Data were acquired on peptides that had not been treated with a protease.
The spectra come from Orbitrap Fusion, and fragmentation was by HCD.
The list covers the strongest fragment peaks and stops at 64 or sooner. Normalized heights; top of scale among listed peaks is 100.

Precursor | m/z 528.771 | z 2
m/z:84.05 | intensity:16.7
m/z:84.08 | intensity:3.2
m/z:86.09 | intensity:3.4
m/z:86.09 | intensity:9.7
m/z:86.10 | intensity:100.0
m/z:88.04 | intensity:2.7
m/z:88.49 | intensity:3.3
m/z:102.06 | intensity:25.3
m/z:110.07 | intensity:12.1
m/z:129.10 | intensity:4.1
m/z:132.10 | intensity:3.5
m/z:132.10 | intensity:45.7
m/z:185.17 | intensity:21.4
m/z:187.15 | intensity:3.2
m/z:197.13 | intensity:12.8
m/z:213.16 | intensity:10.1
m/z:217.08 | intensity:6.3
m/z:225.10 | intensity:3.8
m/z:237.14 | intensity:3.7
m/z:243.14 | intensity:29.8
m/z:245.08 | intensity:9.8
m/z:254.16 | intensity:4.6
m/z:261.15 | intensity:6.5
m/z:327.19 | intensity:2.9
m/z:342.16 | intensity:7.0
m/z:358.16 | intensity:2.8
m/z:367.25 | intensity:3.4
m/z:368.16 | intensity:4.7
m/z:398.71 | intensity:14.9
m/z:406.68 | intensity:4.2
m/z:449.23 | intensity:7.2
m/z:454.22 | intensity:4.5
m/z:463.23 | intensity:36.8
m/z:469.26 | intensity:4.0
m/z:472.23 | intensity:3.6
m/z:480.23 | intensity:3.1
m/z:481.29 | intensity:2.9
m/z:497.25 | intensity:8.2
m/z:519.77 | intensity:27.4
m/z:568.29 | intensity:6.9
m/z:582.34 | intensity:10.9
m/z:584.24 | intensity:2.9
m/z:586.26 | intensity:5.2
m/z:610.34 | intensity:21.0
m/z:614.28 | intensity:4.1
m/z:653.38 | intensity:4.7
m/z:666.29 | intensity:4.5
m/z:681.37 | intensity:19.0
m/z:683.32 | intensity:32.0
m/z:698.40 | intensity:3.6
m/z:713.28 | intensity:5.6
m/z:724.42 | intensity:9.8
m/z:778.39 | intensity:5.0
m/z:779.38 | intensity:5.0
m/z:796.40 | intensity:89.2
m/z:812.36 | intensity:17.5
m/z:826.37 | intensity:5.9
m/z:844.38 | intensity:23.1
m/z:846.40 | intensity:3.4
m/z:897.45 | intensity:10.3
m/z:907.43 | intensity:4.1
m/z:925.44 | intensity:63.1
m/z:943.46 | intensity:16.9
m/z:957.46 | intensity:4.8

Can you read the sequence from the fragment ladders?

The neutral mass of the precursor (m/z 528.771, 2+) is 1055.527 Da.

Reading the y ions from the C-terminus, with water plus a proton (19.018) as the start:
y1 132.10: +113.08 = L/I
y2 261.15: +129.05 = E
y ion 846.40: +585.25 = an unassigned stretch
y ion 943.46: +97.06 = P
The gap from the last y ion to the whole peptide (MH+) is 113.07, which corresponds to L/I

Take a proton (1.007) as the start and read the b series from the N-terminus:
b ion 367.25: +366.24 = an unassigned stretch
b ion 481.29: +114.04 = N
b ion 610.34: +129.05 = E
b ion 681.37: +71.03 = A
b ion 796.40: +115.03 = D
b ion 925.44: +129.04 = E
Subtract the last b ion from the whole peptide (MH+, less water): 113.08 = L/I

Given the precursor mass, the b ion at 367.25 and the y ion at 846.40 break bonds that are 156.11 apart: R

We match the spectrum to LPRNEADEL, calculated mass 1055.525 Da. These steps cannot tell L from I.

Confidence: very strong, 99%
Fragment assignments: 132.10 (y1), 261.15 (y2), 846.40 (y7), 943.46 (y8), 472.23 (y8^2), 367.25 (b3), 481.29 (b4), 610.34 (b5), 681.37 (b6), 796.40 (b7), 398.71 (b7^2), 925.44 (b8), 463.23 (b8^2), 243.14 (y2-18), 358.16 (y3-18), 778.39 (b7-18), 779.38 (b7-17), 907.43 (b8-18), 454.22 (b8-18^2), 582.34 (a5), 653.38 (a6), 897.45 (a8), 519.77 (precursor-18^2), 217.08 (DE-28 internal), 245.08 (DE internal), 254.16 (PR internal), 497.25 (PRNE internal), 568.29 (PRNEA internal), 683.32 (PRNEAD internal), 84.05 (imm E-18), 86.10 (imm L/I), 88.04 (imm D), 102.06 (imm E)